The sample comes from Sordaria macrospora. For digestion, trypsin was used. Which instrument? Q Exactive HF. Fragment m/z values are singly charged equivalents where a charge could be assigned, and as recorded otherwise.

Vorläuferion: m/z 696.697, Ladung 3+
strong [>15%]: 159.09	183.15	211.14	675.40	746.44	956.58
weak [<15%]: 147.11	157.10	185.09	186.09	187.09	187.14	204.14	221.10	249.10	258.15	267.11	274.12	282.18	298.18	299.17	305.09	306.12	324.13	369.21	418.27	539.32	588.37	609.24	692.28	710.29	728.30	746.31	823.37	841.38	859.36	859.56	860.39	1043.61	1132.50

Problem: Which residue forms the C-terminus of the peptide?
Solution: It is lysine (K).

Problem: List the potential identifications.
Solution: EHGYGTTIWSPLASGLLTGK - almost certain

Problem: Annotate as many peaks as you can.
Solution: 147.11 y1 | 157.10 internal SP-CO | 159.09 imm W | 183.15 internal PL-CO | 185.09 internal SP | 204.14 y2 | 211.14 internal PL | 249.10 b2-H2O | 258.15 internal SGL | 267.11 b2 | 274.12 internal WS | 282.18 internal PLA | 298.18 internal SPL | 306.12 b3-H2O | 324.13 b3 | 369.21 internal SPLA | 418.27 y4 | 539.32 internal PLASGL | 588.37 y6 | 675.40 y7 | 728.30 b7-H2O | 746.31 b7 | 746.44 y8 | 841.38 b8-H2O | 956.58 y10 | 1043.61 y11 | 1132.50 b10